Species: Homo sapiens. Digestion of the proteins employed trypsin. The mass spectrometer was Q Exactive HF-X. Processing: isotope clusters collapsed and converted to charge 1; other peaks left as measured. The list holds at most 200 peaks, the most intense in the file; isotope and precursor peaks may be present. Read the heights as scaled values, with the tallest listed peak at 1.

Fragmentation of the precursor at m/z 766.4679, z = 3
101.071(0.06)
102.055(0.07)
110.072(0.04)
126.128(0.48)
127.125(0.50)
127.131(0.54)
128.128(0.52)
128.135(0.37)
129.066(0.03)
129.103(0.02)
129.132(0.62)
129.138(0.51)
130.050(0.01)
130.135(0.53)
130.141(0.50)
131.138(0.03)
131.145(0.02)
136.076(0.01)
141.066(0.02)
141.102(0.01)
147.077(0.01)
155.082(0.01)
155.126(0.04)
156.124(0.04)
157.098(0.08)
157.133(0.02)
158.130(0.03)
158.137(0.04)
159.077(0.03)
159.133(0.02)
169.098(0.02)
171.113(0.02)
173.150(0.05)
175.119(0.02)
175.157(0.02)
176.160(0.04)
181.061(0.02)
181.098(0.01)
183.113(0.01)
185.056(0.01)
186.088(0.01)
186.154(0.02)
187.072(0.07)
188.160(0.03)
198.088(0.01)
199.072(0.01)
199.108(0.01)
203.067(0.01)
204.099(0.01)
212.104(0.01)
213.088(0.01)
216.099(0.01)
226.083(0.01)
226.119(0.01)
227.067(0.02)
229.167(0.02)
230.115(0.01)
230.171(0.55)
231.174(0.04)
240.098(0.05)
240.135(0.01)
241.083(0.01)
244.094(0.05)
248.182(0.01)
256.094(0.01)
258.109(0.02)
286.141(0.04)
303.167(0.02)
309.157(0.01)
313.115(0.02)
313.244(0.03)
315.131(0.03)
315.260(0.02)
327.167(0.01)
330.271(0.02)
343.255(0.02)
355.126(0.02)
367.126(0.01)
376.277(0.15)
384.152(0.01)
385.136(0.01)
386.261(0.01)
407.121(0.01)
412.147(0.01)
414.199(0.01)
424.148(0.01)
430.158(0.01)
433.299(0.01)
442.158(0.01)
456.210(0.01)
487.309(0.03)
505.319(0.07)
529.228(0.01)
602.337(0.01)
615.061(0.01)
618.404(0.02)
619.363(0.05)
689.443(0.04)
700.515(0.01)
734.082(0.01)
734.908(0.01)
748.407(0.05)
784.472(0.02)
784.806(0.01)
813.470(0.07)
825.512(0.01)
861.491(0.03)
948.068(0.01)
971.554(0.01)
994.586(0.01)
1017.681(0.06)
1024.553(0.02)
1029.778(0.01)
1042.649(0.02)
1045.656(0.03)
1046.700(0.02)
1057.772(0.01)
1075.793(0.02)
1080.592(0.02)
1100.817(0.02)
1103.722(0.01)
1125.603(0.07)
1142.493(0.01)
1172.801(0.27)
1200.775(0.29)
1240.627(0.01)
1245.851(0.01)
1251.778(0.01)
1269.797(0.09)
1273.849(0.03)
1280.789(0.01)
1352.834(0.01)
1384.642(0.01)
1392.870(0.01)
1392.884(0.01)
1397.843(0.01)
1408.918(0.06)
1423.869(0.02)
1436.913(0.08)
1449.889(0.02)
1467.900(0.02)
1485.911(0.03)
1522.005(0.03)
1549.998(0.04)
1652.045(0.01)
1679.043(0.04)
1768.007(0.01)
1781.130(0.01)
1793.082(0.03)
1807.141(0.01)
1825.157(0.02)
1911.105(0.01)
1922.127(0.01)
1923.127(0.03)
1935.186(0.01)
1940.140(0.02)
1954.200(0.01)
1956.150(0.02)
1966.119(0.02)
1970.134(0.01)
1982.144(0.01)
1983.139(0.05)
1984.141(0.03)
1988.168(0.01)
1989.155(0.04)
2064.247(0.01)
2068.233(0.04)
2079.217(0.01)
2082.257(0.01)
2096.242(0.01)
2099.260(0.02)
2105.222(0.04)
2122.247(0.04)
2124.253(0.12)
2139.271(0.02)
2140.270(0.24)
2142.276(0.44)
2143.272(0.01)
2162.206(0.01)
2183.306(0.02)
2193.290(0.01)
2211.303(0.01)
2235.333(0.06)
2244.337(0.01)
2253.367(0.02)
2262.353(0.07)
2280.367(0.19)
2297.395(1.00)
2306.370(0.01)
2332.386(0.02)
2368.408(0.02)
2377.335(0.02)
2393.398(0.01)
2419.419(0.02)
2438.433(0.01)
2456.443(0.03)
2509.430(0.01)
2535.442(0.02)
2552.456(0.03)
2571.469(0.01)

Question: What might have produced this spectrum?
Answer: [TMT6plex]-LK[TMT6plex]K[TMT6plex]DTYIENEK[TMT6plex] [high]

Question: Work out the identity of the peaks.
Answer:
| m/z | ion |
|---|---|
| 102.06 | Imm-E |
| 126.13 | tag reporter |
| 127.13 | tag reporter |
| 127.13 | tag reporter |
| 128.13 | tag reporter |
| 128.14 | tag reporter |
| 129.13 | tag reporter |
| 129.14 | tag reporter |
| 130.14 | tag reporter |
| 130.14 | tag reporter |
| 131.14 | tag reporter |
| 131.15 | tag reporter |
| 136.08 | Imm-Y |
| 230.17 | tag ion |
| 231.17 | tag ion M+1 |
| 315.26 | a1 |
| 343.26 | b1 |
| 376.28 | y1 |
| 487.31 | y2-H2O |
| 505.32 | y2 |
| 602.34 | y3-NH3 |
| 619.36 | y3 |
| 700.52 | b2 |
| 748.41 | y4 |
| 861.49 | y5 |
| 1024.55 | y6 |
| 1029.78 | a3 |
| 1057.77 | b3 |
| 1125.60 | y7 |
| 1172.80 | b4 |
| 1240.63 | y8 |
| 1245.85 | a5 |
| 1273.85 | b5 |
| 1408.92 | a6 |
| 1436.91 | b6 |
| 1522.01 | a7 |
| 1550.00 | b7 |
| 1679.04 | b8 |
| 1793.08 | b9 |
| 1922.13 | b10 |
| 2297.40 | p |

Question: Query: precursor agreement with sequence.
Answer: Calc. m/z 766.4677, error +0.2 ppm.

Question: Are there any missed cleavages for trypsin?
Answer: 2: after K2 and K3.

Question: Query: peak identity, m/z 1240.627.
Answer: What appears at m/z 1240.627 is y8, namely the last 8 residues (DTYIENEK), charge 1+.